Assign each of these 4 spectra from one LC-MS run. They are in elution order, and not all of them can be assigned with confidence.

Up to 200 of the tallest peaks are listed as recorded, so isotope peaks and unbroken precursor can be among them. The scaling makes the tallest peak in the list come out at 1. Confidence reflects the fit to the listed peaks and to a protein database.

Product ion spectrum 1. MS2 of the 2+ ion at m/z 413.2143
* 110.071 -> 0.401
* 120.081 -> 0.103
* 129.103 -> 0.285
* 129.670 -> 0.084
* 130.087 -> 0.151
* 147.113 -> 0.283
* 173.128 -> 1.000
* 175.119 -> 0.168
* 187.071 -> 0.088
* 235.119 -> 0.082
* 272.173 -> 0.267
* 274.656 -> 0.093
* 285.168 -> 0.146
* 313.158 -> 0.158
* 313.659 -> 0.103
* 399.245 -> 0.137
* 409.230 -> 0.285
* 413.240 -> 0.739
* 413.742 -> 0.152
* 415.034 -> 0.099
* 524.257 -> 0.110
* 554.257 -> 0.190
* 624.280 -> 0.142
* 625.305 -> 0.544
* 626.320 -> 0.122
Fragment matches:
* 175.119 = y1
* 272.173 = y2
* 409.230 = y3
* 625.305 = y5
* 313.158 = y5(2+)
* 554.257 = b5
* 173.128 = a2
* 235.119 = internal HP
* 110.071 = imm(H)
* 313.659 = y5(2+) M+1
Peptide candidates:
1) SLSEHPR (75%)
2) anything else (25%)
Precursor neutral mass: 824.414 Da

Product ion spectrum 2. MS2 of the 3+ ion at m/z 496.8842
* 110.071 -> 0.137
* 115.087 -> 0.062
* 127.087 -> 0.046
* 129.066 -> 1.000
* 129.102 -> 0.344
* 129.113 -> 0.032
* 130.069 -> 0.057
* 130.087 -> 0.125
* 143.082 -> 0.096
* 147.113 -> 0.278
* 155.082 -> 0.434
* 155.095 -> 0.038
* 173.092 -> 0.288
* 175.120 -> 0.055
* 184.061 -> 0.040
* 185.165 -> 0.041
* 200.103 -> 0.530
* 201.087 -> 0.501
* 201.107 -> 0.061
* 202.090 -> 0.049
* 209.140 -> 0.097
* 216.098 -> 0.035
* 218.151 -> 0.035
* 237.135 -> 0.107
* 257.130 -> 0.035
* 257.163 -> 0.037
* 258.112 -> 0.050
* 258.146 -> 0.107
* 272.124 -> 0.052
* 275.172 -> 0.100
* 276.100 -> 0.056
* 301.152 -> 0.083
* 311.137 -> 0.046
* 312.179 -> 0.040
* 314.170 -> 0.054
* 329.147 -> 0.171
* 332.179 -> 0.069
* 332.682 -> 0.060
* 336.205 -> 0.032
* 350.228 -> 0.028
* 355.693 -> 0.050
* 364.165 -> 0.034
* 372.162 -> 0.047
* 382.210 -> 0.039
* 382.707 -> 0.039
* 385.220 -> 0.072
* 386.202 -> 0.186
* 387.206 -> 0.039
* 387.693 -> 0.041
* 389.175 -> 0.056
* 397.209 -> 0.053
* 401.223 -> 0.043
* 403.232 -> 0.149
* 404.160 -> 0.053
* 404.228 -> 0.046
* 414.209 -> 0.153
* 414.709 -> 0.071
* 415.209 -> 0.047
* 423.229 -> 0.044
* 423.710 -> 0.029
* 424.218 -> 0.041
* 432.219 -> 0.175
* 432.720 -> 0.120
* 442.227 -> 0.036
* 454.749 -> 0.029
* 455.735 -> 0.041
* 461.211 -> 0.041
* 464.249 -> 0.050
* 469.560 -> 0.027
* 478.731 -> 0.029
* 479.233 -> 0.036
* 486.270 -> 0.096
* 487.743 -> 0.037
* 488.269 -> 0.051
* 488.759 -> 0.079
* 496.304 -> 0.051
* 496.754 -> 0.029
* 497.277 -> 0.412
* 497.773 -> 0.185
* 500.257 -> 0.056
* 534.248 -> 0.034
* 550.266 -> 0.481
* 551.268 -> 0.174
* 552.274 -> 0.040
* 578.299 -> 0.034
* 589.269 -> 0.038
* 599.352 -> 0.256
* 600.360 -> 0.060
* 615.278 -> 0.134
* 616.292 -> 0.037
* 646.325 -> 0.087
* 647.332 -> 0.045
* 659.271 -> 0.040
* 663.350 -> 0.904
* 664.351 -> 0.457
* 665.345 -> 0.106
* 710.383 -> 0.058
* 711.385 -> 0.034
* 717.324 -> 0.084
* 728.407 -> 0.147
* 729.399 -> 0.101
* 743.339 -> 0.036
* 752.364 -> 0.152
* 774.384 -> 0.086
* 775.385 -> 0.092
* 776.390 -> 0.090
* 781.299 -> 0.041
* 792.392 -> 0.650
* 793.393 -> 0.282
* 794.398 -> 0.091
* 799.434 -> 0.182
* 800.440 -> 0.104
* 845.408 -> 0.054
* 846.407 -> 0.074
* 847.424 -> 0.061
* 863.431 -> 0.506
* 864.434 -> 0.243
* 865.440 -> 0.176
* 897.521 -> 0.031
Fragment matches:
* 175.120 = y1
* 312.179 = y2
* 500.257 = y4
* 615.278 = y5
* 743.339 = y6
* 237.135 = b2
* 336.205 = b3
* 423.229 = b4
* 659.271 = b6
* 209.140 = a2
* 110.071 = imm(H)
* 129.113 = imm(R)
Peptide candidates:
1) HVVSC[Methylthio]SSQDSTHR (70%)
2) anything else (30%)
Precursor neutral mass: 1487.631 Da
Likely also present: GAAELM[Oxidation]QQK (2+, m/z 496.25): b2 129.066, y1 147.113, b3 200.103, y2 275.172, b4 329.147, y3 403.232, y4 550.266, b6 589.269, y5 663.350, b7 717.324, y6 792.392, y7 863.431

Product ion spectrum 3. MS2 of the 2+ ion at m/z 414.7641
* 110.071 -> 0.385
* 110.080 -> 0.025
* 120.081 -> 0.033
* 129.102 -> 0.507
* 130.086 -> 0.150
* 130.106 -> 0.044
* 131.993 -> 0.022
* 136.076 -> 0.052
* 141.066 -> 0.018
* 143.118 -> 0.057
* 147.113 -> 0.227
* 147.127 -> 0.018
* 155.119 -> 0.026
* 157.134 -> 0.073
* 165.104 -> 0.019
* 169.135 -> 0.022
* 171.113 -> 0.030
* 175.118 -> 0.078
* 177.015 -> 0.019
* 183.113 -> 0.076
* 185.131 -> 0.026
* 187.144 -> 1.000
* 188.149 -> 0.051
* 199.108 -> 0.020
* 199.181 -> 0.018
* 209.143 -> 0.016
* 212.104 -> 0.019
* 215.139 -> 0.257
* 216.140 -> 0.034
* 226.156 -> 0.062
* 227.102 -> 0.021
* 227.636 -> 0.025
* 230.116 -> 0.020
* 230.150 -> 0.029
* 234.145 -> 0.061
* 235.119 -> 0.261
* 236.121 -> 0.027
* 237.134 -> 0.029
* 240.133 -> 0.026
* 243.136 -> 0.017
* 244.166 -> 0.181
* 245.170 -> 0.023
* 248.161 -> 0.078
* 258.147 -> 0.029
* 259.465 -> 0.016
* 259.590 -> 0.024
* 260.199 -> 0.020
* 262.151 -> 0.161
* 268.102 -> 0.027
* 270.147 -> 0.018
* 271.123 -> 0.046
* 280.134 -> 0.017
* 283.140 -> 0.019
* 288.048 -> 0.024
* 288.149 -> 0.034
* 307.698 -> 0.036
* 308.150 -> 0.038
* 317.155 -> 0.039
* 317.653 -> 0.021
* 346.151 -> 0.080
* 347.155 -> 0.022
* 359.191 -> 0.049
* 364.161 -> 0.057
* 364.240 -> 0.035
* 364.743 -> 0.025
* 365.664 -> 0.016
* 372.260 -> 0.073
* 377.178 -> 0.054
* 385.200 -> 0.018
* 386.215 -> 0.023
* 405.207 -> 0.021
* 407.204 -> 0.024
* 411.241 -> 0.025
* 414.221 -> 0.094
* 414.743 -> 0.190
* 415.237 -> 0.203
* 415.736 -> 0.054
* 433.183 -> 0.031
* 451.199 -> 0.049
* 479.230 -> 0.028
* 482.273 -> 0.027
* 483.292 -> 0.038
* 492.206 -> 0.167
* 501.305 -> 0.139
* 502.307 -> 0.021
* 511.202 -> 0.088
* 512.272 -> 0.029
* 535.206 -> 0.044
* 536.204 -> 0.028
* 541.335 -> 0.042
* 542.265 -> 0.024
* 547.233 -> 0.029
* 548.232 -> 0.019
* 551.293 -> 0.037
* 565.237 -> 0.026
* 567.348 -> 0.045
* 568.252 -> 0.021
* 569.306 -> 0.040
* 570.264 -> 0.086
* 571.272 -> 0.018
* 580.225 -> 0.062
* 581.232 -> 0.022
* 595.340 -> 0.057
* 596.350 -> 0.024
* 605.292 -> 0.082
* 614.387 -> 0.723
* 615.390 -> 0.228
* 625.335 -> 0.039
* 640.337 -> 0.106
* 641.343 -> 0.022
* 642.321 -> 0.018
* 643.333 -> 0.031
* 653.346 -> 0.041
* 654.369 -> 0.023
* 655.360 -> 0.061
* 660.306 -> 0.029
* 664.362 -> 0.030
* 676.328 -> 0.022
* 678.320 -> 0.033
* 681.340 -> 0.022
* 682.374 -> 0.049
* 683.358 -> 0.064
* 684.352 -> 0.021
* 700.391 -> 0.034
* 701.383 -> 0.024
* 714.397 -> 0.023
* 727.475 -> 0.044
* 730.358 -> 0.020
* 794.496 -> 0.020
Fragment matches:
* 147.113 = y1
* 244.166 = y2
* 372.260 = y3
* 501.305 = y4
* 614.387 = y5
* 307.698 = y5(2+)
* 727.475 = y6
* 364.240 = y6(2+)
* 215.139 = b2
* 129.102 = y1-18
* 130.086 = y1-17
* 226.156 = y2-18
* 483.292 = y4-18
* 567.348 = b5-18
* 187.144 = a2
* 130.106 = y1-18 M+1
* 188.149 = a2 M+1
* 216.140 = b2 M+1
* 245.170 = y2 M+1
* 364.743 = y6(2+) M+1
* 502.307 = y4 M+1
* 615.390 = y5 M+1
Peptide candidates:
1) TLLEKPK (95%)
Elemental formula: C38H69N9O11 | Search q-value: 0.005 | From protein: Caspase-7 (Casp7, A6JI19) | Location: 173-179 | Species: Rattus norvegicus | Precursor neutral mass: 827.514 Da

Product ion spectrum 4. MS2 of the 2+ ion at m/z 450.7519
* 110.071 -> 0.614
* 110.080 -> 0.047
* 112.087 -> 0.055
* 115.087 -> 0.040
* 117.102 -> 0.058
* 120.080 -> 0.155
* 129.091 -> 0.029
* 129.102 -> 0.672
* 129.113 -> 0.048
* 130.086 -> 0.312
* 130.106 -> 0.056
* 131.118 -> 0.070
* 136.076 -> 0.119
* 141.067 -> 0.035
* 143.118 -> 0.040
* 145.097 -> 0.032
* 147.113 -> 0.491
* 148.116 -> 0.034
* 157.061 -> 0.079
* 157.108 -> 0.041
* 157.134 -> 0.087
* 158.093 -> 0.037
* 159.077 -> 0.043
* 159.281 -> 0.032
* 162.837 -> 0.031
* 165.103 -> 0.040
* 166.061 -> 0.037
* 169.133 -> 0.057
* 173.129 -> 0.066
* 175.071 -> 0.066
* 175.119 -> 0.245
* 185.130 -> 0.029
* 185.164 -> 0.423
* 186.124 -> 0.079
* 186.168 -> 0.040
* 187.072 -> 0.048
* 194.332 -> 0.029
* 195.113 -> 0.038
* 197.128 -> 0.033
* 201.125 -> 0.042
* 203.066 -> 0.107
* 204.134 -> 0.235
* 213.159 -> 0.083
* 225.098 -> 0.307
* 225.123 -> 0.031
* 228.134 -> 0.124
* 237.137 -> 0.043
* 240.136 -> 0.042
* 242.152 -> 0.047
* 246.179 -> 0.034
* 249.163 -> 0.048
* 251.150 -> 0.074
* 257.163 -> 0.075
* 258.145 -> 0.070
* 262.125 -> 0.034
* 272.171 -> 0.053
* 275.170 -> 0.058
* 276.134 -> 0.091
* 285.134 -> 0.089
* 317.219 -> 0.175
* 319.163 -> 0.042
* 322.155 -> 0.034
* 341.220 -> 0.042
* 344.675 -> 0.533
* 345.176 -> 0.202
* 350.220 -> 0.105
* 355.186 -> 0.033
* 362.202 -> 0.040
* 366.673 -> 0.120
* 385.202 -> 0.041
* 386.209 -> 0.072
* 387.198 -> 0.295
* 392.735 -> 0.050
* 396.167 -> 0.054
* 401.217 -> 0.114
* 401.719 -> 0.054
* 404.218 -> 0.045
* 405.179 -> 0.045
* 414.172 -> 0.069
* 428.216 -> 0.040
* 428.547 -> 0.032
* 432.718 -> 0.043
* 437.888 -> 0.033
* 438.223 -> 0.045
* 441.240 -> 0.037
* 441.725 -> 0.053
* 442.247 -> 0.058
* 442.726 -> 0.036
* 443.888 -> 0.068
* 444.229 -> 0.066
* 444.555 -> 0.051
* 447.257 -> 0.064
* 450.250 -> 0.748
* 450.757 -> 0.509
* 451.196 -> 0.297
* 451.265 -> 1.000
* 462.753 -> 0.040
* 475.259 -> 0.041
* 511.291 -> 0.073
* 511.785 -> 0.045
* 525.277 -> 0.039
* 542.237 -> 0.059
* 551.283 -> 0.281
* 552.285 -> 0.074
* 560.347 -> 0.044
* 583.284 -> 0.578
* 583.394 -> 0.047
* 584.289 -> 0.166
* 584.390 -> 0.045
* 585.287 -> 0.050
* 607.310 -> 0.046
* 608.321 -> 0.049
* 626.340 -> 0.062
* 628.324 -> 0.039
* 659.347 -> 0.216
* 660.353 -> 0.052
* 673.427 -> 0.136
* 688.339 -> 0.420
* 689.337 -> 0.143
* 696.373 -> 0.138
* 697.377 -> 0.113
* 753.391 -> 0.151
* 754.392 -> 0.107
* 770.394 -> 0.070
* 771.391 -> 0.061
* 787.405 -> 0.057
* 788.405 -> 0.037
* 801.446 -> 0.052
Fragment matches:
* 175.119 = y1
* 404.218 = y3
* 551.283 = y4
* 688.339 = y5
* 344.675 = y5(2+)
* 787.405 = y6
* 213.159 = b2
* 350.220 = b3
* 158.093 = y1-17
* 386.209 = y3-18
* 387.198 = y3-17
* 770.394 = y6-17
* 385.202 = y6-18(2+)
* 240.136 = b4-18(2+)
* 355.186 = b6-17(2+)
* 185.164 = a2
* 110.071 = imm(H)
* 120.080 = imm(F)
* 186.168 = a2 M+1
* 345.176 = y5(2+) M+1
* 552.285 = y4 M+1
* 689.337 = y5 M+1
* 771.391 = y6-17 M+1
* 788.405 = y6 M+1
Peptide candidates:
1) LVHFTQR (40%)
2) anything else (60%)
Precursor neutral mass: 899.489 Da

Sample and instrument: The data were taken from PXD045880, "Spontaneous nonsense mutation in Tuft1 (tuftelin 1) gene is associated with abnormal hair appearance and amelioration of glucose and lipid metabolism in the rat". Material from Rattus norvegicus was analysed. Experimental condition: strain: BXH6 recombinant inbred; material: liver; genotype: wild type. Digestion: trypsin. The peptide ions were fragmented by HCD; the mass spectrometer was Orbitrap Exploris 480.